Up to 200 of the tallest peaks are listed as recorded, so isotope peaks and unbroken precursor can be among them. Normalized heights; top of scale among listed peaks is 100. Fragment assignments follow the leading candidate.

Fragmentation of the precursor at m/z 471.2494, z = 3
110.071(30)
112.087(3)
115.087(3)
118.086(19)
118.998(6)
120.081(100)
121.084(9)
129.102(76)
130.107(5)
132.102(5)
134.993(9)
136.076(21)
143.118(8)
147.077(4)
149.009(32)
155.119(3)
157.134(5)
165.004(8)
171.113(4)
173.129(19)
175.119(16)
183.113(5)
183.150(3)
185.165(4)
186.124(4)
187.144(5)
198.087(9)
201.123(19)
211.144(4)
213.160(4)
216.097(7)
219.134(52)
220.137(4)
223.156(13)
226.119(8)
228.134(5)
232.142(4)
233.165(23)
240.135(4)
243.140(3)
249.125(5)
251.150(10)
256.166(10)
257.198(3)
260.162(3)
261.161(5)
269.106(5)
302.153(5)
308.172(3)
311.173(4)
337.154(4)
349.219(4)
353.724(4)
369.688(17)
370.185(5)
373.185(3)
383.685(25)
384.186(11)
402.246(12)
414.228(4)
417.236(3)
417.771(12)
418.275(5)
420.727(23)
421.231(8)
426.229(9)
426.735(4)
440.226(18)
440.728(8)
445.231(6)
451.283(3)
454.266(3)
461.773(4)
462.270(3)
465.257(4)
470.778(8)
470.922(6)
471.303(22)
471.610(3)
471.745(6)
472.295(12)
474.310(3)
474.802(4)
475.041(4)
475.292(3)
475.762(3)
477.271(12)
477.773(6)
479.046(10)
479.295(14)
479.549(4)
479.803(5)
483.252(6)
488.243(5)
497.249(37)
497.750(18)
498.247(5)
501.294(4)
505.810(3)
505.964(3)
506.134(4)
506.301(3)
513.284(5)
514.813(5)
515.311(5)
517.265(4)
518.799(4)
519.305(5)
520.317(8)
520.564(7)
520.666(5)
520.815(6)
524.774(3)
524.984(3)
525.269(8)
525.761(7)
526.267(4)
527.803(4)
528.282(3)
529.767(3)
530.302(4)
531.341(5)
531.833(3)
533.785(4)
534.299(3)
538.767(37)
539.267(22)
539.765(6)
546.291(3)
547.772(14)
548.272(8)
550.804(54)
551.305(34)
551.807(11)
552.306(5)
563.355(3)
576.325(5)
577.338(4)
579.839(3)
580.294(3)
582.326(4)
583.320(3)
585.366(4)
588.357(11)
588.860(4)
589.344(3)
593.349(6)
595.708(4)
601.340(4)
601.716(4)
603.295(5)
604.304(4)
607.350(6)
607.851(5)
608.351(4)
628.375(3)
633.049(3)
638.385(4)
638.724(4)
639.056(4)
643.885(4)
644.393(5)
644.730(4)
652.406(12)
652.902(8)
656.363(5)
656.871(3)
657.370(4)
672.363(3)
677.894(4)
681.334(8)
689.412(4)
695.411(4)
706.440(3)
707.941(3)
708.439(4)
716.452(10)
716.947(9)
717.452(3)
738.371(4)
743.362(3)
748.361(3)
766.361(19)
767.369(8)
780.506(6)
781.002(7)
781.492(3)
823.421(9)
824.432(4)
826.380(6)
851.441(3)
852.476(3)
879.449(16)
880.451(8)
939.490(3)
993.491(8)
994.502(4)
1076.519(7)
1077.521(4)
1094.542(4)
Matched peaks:
219.134 y2
497.249 b9++
538.767 b10-H2O++
110.071 immonium H
383.685 b7++
539.267 b10-H2O++ M+1
136.076 immonium Y
766.361 b7
201.123 y2-H2O
118.086 y1
440.226 b8++
497.750 b9++ M+1
879.449 b8
547.772 b10++
223.156 a2
384.186 b7++ M+1
251.150 b2
880.451 b8 M+1
993.491 b9
767.369 b7 M+1
440.728 b8++ M+1
548.272 b10++ M+1
1076.519 b10-H2O
445.231 b4
539.765 b10-H2O++ M+2
603.295 b6
302.153 b6++
498.247 b9++ M+2
488.243 b9-H2O++
738.371 a7
220.137 y2 M+1
1094.542 b10
1077.521 b10-H2O M+1
994.502 b9 M+1
308.172 b3
417.236 a4
First choice: HIGHTGYLNTVTV 0.99
Modifications: none; Formula: C63H98N18O19; Monoisotopic mass: 1410.7256 Da; Error: +0.6 ppm; Share of listed intensity explained: 29%; Backbone bonds with an ion: 10 of 12; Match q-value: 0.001; Protein's organism: Homo sapiens; Measured neutral mass: 1410.726 Da; Order taken from the database: H1-I2, T5-G6

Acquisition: Species listed for the study: Escherichia coli and Homo sapiens. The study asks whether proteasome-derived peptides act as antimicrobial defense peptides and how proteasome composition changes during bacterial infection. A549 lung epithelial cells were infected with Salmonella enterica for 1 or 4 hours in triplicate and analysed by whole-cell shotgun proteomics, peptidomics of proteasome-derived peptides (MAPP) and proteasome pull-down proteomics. Keep in mind that nobody digested this sample with a protease before measuring it. Setup: Orbitrap Exploris 480, HCD.